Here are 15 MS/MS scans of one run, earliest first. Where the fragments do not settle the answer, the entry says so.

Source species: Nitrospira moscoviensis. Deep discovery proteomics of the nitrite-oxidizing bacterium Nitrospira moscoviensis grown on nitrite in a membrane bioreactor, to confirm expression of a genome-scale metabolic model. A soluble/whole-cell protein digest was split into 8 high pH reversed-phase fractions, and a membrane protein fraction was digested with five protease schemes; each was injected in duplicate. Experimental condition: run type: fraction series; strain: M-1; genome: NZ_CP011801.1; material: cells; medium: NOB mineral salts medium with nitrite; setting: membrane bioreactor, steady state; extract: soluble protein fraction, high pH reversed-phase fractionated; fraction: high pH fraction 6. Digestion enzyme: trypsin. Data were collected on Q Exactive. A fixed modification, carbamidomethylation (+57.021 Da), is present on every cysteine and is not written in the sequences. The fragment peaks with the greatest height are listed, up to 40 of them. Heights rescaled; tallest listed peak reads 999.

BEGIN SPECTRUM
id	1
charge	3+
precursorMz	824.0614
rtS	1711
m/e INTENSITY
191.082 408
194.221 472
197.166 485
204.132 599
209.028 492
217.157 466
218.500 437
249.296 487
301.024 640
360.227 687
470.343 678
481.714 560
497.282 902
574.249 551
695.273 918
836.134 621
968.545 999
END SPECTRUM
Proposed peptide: ISGCHNSCAQHHISTIGLHGVGK [60%]
Neutral mass: 2469.162 Da
Fragment annotation: y10 (968.545); b12++ (695.273); y5 (497.282); y4 (360.227); y2 (204.132)

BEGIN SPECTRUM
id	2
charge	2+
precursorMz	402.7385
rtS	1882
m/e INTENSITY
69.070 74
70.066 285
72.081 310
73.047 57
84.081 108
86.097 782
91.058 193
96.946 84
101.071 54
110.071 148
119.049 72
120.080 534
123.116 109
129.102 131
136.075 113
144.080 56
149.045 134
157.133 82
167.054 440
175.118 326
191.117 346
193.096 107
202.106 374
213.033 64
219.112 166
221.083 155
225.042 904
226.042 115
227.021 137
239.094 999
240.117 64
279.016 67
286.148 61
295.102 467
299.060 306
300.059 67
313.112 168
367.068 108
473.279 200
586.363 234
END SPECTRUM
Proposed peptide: AFLAVQR [35%]
Neutral mass: 803.462 Da
Fragment annotation: Imm-L/I (86.097); Imm-F (120.080); a2 (191.117); y1 (175.118); Imm-V (72.081); y5 (586.363); y4 (473.279); b2 (219.112); y2-NH3 (286.148); Imm-Q (101.071)

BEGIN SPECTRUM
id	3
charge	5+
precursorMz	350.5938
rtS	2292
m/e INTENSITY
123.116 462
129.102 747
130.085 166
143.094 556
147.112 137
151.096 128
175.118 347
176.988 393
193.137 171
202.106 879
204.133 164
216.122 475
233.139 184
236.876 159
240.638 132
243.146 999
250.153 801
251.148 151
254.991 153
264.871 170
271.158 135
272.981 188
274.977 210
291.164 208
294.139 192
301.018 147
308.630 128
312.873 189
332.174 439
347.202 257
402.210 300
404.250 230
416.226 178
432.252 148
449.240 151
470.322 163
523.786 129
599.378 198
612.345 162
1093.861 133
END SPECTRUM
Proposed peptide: VKLDNGHM(+15.99)ILAHISGK [90%]
Molecular formula: C76H129N23O22S
Precursor mass error: -4.4 ppm
Species: Nitrospira moscoviensis
Neutral mass: 1747.933 Da
Fragment annotation: y1-H2O (129.102); y4 (404.250); y3 (291.164); y1-NH3 (130.085); y2 (204.133); y6 (612.345); b12+++ (449.240); y1 (147.112); y5++ (271.158)

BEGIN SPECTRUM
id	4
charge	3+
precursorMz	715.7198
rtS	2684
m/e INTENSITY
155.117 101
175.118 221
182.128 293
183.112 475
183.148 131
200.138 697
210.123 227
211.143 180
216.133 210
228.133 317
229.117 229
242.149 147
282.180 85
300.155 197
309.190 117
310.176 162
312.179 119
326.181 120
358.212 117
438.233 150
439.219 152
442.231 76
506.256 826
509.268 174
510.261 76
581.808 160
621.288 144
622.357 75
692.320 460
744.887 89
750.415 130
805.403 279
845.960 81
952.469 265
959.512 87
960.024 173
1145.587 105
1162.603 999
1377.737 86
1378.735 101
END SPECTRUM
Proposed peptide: QVVEALQSKPLFIADGHHR [99%]
Molecular formula: C96H153N29O27
Precursor mass error: -5.4 ppm
Species: Nitrospira moscoviensis
Neutral mass: 2144.138 Da
Fragment annotation: y10 (1162.603); y4 (506.256); a2 (200.138); y6 (692.320); b2 (228.133); y7 (805.403); y8 (952.469); internal VE (229.117); b2-H2O (210.123); y1 (175.118); internal SK (216.133); internal VEA (300.155); internal PL (211.143); b5-H2O (509.268); b3-NH3 (310.176); y10++ (581.808); b4-NH3 (439.219); b4-H2O (438.233); internal LQ (242.149); y5 (621.288); internal PL-CO (183.148); b7-H2O (750.415); y2 (312.179); b3-H2O (309.190); internal PLF (358.212); y10-NH3 (1145.587); y12 isotope (1378.735); y13-NH3++ (744.887); y17++ (959.512); y12 (1377.737); internal EALQ (442.231); b6-H2O (622.357)

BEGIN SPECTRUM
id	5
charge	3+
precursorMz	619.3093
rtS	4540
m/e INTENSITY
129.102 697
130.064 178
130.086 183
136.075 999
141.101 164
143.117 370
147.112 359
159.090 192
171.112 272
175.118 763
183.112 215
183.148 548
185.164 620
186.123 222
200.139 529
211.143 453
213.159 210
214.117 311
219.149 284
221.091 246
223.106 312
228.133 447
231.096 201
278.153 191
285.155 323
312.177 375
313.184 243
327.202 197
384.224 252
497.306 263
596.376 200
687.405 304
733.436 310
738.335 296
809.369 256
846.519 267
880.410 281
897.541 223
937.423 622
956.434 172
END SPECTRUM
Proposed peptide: unknown
Neutral mass: 1854.906 Da

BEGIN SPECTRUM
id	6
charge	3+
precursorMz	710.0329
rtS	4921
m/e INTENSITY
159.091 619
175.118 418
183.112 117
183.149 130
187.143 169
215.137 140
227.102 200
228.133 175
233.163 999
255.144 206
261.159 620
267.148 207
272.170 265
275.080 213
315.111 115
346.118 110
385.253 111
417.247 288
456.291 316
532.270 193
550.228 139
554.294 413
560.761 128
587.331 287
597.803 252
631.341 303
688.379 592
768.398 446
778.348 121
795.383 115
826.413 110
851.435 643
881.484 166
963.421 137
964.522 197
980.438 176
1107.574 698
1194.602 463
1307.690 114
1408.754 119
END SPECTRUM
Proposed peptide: not identified
Neutral mass: 2127.077 Da

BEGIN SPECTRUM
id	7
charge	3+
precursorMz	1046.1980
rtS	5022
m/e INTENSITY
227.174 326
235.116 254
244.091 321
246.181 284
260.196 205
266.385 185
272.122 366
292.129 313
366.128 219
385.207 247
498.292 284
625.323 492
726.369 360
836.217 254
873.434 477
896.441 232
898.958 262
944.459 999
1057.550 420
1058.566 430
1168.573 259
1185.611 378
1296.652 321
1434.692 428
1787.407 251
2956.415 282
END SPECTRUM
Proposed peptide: no reliable match
Neutral mass: 3135.572 Da

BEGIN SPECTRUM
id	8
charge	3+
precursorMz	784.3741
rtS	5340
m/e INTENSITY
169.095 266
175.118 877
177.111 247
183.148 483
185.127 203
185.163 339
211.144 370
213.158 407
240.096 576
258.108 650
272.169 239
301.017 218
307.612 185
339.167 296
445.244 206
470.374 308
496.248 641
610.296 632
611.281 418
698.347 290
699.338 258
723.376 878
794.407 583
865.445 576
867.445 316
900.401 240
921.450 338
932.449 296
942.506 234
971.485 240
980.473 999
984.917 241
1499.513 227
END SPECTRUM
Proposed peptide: no reliable match
Neutral mass: 2350.100 Da

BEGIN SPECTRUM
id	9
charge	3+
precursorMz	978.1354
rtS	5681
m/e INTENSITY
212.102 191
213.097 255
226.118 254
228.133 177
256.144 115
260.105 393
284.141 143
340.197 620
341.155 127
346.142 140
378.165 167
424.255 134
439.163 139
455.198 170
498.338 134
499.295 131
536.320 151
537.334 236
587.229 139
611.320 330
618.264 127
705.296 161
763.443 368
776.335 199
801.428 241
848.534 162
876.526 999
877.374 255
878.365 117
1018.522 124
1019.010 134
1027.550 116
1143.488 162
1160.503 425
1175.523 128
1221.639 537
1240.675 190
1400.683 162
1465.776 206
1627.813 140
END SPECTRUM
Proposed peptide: MQYDVM(+15.99)IPGGKPVGGLIPWTASYNQGH [90%]
Molecular formula: C132H198N34O38S2
Precursor mass error: -7.0 ppm
Species: Nitrospira moscoviensis
Neutral mass: 2931.384 Da
Fragment annotation: internal PGGK (340.197); y10 (1160.503); b2 (260.105); y2 (213.097); y8 (877.374); internal PVGGLI (537.334); y7 (776.335); internal PGG (212.102); internal GGL (228.133); y4 (455.198); internal YDV (378.165); y10-NH3 (1143.488); y6 (705.296); internal PGGKPV (536.320); internal PVGGL (424.255); y5 (618.264); y3 (341.155); y20++ (1018.522)

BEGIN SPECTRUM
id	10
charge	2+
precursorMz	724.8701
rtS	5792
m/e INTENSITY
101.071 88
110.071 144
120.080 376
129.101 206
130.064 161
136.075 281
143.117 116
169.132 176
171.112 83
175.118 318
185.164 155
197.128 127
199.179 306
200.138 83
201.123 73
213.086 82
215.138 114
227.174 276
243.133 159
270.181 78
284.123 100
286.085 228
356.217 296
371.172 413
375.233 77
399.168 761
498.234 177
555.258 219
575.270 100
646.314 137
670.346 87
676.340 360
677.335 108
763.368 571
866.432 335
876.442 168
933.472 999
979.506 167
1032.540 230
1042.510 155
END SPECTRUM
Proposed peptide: unknown
Neutral mass: 1447.726 Da

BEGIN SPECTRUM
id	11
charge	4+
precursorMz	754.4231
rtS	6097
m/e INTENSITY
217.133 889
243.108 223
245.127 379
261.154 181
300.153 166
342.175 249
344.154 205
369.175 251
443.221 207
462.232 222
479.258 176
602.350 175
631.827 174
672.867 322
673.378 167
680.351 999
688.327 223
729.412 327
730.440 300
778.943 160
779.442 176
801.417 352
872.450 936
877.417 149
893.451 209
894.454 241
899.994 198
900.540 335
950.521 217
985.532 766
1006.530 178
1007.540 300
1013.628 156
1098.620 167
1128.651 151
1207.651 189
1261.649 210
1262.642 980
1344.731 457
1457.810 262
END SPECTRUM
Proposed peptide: unknown
Neutral mass: 3013.663 Da

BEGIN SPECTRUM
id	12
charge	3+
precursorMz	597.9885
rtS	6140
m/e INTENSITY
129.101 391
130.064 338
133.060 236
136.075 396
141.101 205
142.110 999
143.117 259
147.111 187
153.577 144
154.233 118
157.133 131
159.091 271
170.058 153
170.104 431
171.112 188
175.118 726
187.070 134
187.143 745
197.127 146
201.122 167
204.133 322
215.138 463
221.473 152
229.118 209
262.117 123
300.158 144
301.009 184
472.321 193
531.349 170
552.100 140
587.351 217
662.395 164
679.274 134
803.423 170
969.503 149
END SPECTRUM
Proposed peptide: no peptide assigned
Neutral mass: 1790.944 Da

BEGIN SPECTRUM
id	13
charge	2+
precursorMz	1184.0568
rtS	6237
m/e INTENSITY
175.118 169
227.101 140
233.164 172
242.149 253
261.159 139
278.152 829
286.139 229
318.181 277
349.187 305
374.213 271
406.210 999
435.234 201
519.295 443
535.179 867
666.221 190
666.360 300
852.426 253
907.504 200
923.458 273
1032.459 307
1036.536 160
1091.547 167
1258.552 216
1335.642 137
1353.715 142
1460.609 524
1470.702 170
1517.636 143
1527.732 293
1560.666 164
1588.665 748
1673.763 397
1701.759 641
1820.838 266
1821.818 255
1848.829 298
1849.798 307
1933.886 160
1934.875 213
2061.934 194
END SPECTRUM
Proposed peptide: not identified
Neutral mass: 2366.099 Da

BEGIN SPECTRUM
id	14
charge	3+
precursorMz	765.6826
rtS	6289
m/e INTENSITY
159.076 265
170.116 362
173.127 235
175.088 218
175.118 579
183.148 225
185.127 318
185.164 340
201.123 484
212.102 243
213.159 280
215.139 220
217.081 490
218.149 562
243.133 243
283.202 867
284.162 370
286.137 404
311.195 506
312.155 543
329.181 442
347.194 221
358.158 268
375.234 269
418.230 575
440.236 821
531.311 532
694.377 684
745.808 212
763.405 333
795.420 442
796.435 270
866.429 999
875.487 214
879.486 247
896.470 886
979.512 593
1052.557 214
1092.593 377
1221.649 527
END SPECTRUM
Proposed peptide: unknown
Neutral mass: 2294.026 Da

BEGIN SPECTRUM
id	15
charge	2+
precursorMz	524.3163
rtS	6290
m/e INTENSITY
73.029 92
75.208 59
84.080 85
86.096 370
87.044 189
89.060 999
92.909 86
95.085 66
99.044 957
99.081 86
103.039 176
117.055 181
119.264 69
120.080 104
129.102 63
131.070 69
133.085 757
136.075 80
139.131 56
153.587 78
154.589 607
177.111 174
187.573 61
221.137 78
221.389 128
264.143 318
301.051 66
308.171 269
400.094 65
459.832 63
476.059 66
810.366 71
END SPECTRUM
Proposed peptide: KFGTVAIVGR [60%]
Neutral mass: 1046.618 Da
Fragment annotation: Imm-L/I (86.096); Imm-F (120.080); Imm-K-NH3 (84.080)